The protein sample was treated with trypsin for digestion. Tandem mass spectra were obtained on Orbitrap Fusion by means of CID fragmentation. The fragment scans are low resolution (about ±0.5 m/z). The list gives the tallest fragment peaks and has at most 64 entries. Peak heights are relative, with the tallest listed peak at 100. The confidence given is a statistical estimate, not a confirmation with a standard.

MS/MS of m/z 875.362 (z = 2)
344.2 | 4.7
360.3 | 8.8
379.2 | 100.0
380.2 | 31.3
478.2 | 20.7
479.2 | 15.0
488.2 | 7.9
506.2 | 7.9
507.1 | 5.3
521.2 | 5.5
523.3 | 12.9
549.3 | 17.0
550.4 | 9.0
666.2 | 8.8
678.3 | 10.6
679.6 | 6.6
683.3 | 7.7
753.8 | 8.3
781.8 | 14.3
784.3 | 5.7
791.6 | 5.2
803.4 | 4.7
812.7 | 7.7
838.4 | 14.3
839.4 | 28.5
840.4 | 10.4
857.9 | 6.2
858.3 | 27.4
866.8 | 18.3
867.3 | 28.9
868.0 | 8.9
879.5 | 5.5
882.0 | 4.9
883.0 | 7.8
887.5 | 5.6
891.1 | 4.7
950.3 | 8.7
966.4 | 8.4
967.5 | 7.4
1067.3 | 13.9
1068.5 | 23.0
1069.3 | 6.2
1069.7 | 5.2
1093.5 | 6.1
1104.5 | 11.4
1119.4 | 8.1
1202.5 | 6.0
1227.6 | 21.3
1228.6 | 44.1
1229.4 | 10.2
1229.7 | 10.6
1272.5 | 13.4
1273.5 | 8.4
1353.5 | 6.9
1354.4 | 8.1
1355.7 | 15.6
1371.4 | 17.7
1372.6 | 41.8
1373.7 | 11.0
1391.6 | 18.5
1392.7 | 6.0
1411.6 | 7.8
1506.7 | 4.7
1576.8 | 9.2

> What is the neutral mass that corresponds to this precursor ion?
1748.709 Da, calculated as (m/z − 1.00728) × 2.

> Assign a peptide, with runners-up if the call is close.
TSGNYC[+57.0215]TQC[+57.0215]EAVGFR
Reliability: 0.99

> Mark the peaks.
360.3 (b4); 379.2 (y3); 380.2 (y3+i); 478.2 (y4); 506.2 (b5-NH3); 523.3 (b5); 549.3 (y5); 666.2 (b6-NH3); 678.3 (y6); 683.3 (b6); 784.3 (b7); 838.4 (y7); 966.4 (y8); 1227.6 (y10); 1272.5 (b11); 1273.5 (b11+i); 1353.5 (b12-H2O); 1354.4 (b12-NH3); 1371.4 (b12); 1372.6 (y11-H2O); 1373.7 (y11-H2O+i); 1411.6 (b13-NH3)

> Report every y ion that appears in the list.
y3, y4, y5, y6, y7, y8 and y10.